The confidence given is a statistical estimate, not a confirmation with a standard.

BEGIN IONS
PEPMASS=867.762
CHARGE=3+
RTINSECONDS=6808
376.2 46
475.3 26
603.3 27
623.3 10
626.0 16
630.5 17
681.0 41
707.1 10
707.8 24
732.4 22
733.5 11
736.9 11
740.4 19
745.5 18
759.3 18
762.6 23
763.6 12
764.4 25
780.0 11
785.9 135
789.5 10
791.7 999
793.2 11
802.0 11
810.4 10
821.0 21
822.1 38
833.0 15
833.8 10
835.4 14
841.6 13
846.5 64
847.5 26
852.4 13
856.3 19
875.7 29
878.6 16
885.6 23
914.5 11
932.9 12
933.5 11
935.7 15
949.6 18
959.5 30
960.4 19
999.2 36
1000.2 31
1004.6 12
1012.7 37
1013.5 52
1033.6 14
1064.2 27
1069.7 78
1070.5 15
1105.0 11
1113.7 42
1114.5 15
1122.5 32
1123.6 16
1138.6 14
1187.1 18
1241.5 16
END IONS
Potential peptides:
1) NDPHLC[Carbamidomethyl]DFIETHYLNEQVK[TMT6plex], 99%
PTMs: carbamidomethylation on C6 and a TMT 6/10/11-plex tag on K19 | Intensity explained: 72% | Bonds covered: 12 of 18 | From protein: Ferritin heavy chain (FTH1, P02794) | Protein's organism: Homo sapiens | Neutral mass: 2600.264 Da | Stretches of unproven order: N1-D2, P3-H4, C6-D7, F8-E10, T11-H12
Ion assignments:
y1	376.2
y2	475.3
y3	603.3
y9++	681.0
y4	732.4
y4 isotope	733.5
y17-NH3+++ or y17-H2O+++	785.9
y17+++	791.7
b13++	822.1
y5	846.5
y5 isotope	847.5
y12++	875.7
y6	959.5
y6 isotope	960.4
y14++	1013.5
b17++	1064.2
y15++	1069.7
b18++	1113.7
y7	1122.5
y7 isotope	1123.6

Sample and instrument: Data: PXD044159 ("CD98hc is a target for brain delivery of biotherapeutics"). organism=Homo sapiens. Proteins were proteolysed with trypsin. Instrument: Orbitrap Fusion; fragmentation: CID. Fragment tolerance: 0.5 m/z.